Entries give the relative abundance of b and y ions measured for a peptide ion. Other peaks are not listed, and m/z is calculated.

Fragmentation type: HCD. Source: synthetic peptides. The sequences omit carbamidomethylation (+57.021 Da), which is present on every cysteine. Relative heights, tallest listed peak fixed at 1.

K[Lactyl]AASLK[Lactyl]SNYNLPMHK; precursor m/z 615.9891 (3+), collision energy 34
147.113 0.23 y1
256.636 0.03 y4^2+
272.160 0.31 b2
284.172 0.40 y2
343.198 0.43 b3
372.219 0.09 b6^2+
415.212 0.08 y3
415.735 0.05 b7^2+
430.230 0.15 b4
472.756 0.02 b8^2+
512.265 1.00 y4
543.314 0.26 b5
552.269 0.02 y9^2+
554.288 0.08 b9^2+
611.309 0.02 b10^2+
625.349 0.22 y5
652.327 0.05 y10^2+
739.392 0.29 y6
743.430 0.10 b6
787.903 0.03 y13^2+
830.462 0.03 b7
902.455 0.23 y7
944.505 0.06 b8
1016.498 0.15 y8
1103.530 0.39 y9
1107.568 0.02 b9
1303.646 0.08 y10

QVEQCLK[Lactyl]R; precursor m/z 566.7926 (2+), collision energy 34
175.119 1.00 y1
228.134 0.14 b2
375.235 0.31 y2
488.319 0.24 y3

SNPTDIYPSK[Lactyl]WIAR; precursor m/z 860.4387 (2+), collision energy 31
175.119 0.26 y1
202.082 0.23 b2
246.156 0.04 y2
299.135 0.03 b3
359.240 0.04 y3
515.210 0.10 b5
545.319 0.05 y4
546.795 0.03 y8^2+
588.283 0.01 b10^2+
628.294 0.13 b6
681.322 0.03 b11^2+
711.375 0.03 y11^2+
737.864 0.02 b12^2+
759.901 0.08 y12^2+
791.357 0.02 b7
832.468 0.14 y6
888.410 0.02 b8
929.520 1.00 y7
1092.584 0.60 y8
1205.668 0.06 y9
1320.695 0.19 y10
1361.637 0.01 b11
1421.742 0.12 y11
1518.795 0.05 y12

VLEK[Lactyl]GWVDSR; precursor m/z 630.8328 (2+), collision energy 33
175.119 0.62 y1
213.160 0.38 b2
262.151 0.49 y2
342.202 0.11 b3
377.178 0.22 y3
460.235 0.10 y7^2+
476.246 0.17 y4
542.318 0.07 b4
599.340 0.07 b5
662.326 0.23 y5
719.347 1.00 y6
919.463 0.73 y7
1048.506 0.87 y8

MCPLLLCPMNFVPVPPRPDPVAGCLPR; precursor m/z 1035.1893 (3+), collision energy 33
175.119 0.13 y1
272.172 0.09 y2
292.078 0.23 b2
389.131 0.11 b3
502.215 0.11 b4
615.299 0.08 b5
716.380 0.16 y13^2+
814.440 0.26 y15^2+
863.975 0.07 y16^2+
869.466 1.00 y8
937.509 0.06 y17^2+
994.530 0.08 y18^2+
1060.051 0.06 y19^2+
1108.577 0.77 y20^2+
1188.592 0.69 y21^2+
1245.134 0.48 y22^2+
1301.676 0.25 y23^2+
1406.745 0.26 y25^2+

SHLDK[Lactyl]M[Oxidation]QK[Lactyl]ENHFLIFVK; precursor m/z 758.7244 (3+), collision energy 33
147.113 1.00 y1
197.128 0.17 y3^2+
225.098 0.87 b2
246.181 0.32 y2
338.182 0.18 b3
393.250 0.23 y3
506.334 0.12 y4
754.844 0.17 b11^2+
800.361 0.12 b6
828.378 0.19 b12^2+
884.920 0.30 b13^2+
911.482 0.26 y13^2+
928.419 0.10 b7
941.462 0.13 b14^2+
1064.530 0.38 b16^2+

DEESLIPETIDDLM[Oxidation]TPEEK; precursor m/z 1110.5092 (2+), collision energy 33
147.113 0.64 y1
245.077 1.00 b2
374.119 0.48 b3
461.151 0.70 b4
502.251 0.56 y4
574.235 0.44 b5
1470.685 0.73 b13
1533.699 0.64 y13